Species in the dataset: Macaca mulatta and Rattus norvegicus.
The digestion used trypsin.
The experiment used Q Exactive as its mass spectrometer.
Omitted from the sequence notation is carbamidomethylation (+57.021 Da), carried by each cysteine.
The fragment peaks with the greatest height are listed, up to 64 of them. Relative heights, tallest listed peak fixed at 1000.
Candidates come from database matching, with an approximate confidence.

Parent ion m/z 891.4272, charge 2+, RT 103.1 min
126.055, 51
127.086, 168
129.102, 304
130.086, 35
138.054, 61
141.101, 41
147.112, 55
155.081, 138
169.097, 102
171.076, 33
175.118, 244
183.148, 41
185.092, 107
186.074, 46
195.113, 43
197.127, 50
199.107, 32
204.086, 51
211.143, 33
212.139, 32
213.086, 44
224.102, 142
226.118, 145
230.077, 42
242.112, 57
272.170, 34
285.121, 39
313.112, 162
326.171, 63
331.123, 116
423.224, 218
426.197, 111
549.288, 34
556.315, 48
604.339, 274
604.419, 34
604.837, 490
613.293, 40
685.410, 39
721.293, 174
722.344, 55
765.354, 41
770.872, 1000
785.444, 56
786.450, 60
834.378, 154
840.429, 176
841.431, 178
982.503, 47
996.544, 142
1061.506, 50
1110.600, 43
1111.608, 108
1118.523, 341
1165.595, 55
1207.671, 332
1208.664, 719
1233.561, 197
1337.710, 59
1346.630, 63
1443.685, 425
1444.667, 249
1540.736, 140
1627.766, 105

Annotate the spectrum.
y1+ +R (175.118) | y6+ (721.293) | y7+ +L (834.378) | y9+ +NI (1061.506) | y10+ +G (1118.523) | y12+ +LN(deam) (1346.630) | y13+ +P (1443.685) | y13++ (722.344) | y14+ +P (1540.736) | y14++ (770.872) | y15+ +S (1627.766) | b2+ +GP (155.081) | b3+ +S (242.112) | b3-H2O+ (224.102) | a2+ (127.086) | internal-PLN(deam) (326.171) | internal-PPLN(deam) (423.224)

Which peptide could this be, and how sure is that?
GPSPPLN(deam)GNILSCSPDR (secure)

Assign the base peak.
Assignment for m/z 770.872: y14++, i.e. the last 14 residues (PPLNGNILSCSPDR), charge 2+.

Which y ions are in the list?
y1, y6, y7, y9, y10, y12, y13, y14 and y15.